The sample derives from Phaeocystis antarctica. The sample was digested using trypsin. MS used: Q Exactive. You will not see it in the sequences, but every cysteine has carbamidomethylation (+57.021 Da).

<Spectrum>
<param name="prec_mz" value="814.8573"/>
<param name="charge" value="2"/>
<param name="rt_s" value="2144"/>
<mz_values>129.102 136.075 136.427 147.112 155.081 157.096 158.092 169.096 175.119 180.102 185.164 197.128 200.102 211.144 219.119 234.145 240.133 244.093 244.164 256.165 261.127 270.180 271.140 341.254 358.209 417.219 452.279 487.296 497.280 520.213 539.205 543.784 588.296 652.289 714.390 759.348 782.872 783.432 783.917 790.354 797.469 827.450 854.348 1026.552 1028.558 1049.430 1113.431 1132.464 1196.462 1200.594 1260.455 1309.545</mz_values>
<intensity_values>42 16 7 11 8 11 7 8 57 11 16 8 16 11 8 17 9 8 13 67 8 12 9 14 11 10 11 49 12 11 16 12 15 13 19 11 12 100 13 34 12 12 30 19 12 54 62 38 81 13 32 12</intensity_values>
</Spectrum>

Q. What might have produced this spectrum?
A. VGVIM(ox)GSDSDLGCM(ox)R (prob. 0.99)

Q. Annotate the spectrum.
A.
* 129.102 = a2
* 157.096 = b2
* 158.092 = y1-NH3
* 175.119 = y1
* 256.165 = b3
* 270.180 = int GVI
* 417.219 = int GVIM(ox)
* 539.205 = y4
* 652.289 = y5
* 790.354 = y7-CH4SO
* 854.348 = y7
* 1049.430 = y10-CH4SO
* 1113.431 = y10
* 1196.462 = y11-CH4SO
* 1260.455 = y11
* 1309.545 = y12-CH4SO